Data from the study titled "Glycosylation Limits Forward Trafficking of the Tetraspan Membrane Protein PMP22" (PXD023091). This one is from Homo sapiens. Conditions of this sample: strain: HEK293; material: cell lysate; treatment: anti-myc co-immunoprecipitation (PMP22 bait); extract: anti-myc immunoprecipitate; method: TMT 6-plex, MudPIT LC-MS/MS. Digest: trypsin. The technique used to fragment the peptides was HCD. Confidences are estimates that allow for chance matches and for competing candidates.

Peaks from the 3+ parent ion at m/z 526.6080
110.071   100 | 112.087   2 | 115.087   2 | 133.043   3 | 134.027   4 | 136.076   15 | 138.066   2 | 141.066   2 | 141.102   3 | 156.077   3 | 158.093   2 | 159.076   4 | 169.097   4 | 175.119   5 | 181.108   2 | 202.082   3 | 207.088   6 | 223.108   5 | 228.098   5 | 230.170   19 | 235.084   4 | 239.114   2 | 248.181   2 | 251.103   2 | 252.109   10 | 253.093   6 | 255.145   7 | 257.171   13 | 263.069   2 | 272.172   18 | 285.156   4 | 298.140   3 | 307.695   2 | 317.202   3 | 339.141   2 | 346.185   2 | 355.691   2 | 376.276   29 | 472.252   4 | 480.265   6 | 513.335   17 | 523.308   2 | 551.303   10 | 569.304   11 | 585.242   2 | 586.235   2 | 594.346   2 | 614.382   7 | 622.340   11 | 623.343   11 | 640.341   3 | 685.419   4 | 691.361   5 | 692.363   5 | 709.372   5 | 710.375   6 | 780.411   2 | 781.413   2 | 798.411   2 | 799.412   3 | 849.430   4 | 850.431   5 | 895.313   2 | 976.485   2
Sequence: (tmt)-SYAASASAAPAEPR - confident
PTMs: a TMT 6/10/11-plex tag on the N-terminus; From protein: Homeobox protein Hox-A5 (HOXA5, P20719); Protein positions: 72-85; Precursor neutral mass: 1576.802 Da
Annotated peaks:
m/z 175.12: y1
m/z 272.17: y2
m/z 472.25: y4
m/z 569.30: y5
m/z 285.16: y5(2+)
m/z 640.34: y6
m/z 798.41: y8
m/z 317.20: b1
m/z 480.27: b2
m/z 551.30: b3
m/z 622.34: b4
m/z 709.37: b5
m/z 780.41: b6
m/z 158.09: y1-17
m/z 255.15: y2-17
m/z 691.36: b5-18
m/z 849.43: b7-18
m/z 523.31: a3
m/z 594.35: a4
m/z 298.14: int. PAE
m/z 112.09: imm(R-17)
m/z 136.08: imm(Y)
m/z 230.17: cleaved tag